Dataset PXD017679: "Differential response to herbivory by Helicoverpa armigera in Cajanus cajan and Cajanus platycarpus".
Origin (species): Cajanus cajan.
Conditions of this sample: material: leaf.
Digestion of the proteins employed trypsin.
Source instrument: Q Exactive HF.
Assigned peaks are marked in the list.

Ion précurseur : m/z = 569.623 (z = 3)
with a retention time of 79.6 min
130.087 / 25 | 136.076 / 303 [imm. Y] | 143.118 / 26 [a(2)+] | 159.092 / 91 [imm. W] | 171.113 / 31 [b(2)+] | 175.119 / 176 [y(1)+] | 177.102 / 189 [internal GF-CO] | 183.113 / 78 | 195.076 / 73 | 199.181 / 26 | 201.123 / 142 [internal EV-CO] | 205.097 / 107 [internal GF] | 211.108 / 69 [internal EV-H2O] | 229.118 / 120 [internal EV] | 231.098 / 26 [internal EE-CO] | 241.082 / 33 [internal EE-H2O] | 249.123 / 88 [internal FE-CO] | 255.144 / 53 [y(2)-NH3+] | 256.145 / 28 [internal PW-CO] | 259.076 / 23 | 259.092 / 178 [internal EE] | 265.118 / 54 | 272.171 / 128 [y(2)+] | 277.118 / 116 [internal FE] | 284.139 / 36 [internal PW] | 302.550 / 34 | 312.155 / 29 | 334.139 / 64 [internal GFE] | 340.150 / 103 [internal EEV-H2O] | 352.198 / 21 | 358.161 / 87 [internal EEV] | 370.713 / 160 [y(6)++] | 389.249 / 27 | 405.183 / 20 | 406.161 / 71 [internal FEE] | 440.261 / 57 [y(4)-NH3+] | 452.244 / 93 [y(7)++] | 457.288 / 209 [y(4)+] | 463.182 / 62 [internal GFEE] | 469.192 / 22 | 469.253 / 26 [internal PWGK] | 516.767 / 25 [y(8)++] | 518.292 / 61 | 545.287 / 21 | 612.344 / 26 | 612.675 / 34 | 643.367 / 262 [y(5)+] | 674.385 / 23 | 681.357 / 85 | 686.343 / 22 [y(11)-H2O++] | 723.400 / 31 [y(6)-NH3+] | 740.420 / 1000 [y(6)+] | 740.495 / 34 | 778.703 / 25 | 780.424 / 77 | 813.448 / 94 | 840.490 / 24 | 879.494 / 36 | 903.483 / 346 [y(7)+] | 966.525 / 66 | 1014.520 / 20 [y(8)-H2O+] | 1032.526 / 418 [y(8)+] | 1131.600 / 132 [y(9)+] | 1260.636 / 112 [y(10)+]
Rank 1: LGFEEVEYPWGKPR, 99%
Mods: none
Formula: C81H115N19O22
Matched intensity: 83%